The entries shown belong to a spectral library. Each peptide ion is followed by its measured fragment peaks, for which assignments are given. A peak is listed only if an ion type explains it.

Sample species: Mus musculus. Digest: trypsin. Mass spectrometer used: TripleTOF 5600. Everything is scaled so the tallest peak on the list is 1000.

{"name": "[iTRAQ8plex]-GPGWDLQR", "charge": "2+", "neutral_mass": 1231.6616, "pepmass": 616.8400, "mz": [158.089,175.121,362.231,416.254,774.396,817.406,871.431], "h": [454,785,856,1000,307,585,791], "ion": ["y1-NH3+","y1+","b1+","y3+","y6+","b5+","y7+"]}
Confidence: 99%

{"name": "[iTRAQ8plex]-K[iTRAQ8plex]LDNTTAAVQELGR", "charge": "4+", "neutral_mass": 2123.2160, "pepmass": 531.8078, "mz": [175.117,215.115,345.224,369.254,425.801,474.266,483.315,540.330,585.307,602.324,632.385,701.388,772.437,843.474,1180.710,1281.761,1352.786], "h": [399,346,538,375,277,705,521,361,598,1000,303,490,610,319,294,318,384], "ion": ["y1+","y2-NH3+","y3+","b1++","b2++","y4+","b3++","b4++","y5-NH3+","y5+","b6-H2O++","y6+","y7+","y8+","b5+","b6+","b7+"]}
Confidence: 99%

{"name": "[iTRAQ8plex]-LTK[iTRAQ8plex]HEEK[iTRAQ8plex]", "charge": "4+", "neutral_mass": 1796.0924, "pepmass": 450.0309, "mz": [110.070,418.292,501.333,580.366,709.403,923.651,951.646], "h": [1000,151,192,160,297,145,328], "ion": ["H immonium","b1+","b2-H2O+","y2+","y3+","a3+","b3+"]}
Confidence: 95%

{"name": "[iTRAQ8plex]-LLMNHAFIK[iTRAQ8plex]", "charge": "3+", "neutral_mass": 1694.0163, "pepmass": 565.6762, "mz": [110.071,305.210,418.295,451.318,531.383,776.456,984.554], "h": [843,819,1000,860,595,456,298], "ion": ["H immonium","intact tag","b1+","y1+","b2+","b4+","b6+"]}
Confidence: 98%

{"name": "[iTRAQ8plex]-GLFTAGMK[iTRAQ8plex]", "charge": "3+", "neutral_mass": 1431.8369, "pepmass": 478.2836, "mz": [305.209,362.232,447.323,451.315,475.315,594.388,622.382,723.431,851.492], "h": [218,1000,447,886,891,169,298,139,157], "ion": ["intact tag","b1+","a2+","y1+","b2+","a3+","b3+","b4+","b6+"]}
Confidence: 99%